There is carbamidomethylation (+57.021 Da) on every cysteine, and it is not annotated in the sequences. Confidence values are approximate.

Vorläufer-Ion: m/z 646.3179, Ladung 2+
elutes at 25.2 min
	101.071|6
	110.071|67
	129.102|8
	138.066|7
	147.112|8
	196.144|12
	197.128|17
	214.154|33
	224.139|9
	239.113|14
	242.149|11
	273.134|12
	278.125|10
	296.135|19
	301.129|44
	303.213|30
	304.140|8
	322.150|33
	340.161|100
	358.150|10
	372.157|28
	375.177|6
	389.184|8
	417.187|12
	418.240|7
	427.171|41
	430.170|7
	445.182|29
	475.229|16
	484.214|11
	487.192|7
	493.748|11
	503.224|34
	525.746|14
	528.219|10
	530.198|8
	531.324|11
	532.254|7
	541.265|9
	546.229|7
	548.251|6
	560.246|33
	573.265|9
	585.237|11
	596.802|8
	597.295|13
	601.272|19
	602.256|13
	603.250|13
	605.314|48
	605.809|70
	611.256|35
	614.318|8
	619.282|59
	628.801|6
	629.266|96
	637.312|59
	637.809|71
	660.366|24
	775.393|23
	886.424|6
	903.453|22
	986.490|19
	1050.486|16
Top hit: QLM(+15.99)QDELDRK
P(correct): 0.99
Alternatives: none close
Mods: oxidation on M3
Molecular formula: C52H90N16O20S
Precursor mass error: -2.0 ppm
Bonds covered: 8 of 9
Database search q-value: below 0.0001
From protein: Unconventional myosin-Va (Myo5a, Q99104)
Assigned peaks:
101.071	a1
129.102	y1-18
147.112	y1
214.154	a2
224.139	b2-18
242.149	b2
303.213	y2
372.157	b3-17
389.184	b3
418.240	y3
493.748	y8-64(2+)
525.746	y8(2+)
531.324	y4
573.265	b9(2+)
614.318	prec-64(2+)
637.312	prec-18(2+)
637.809	prec-17(2+)
660.366	y5
775.393	y6
886.424	y7-17
903.453	y7
986.490	y8-64
1050.486	y8

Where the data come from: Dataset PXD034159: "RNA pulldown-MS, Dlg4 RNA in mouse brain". The sample was sourced from Mus musculus. Experimental condition: material: brain lysate; extract: RNA pulldown eluate (biotin elution). Proteolytic enzyme: trypsin. The instrument used was Q Exactive HF.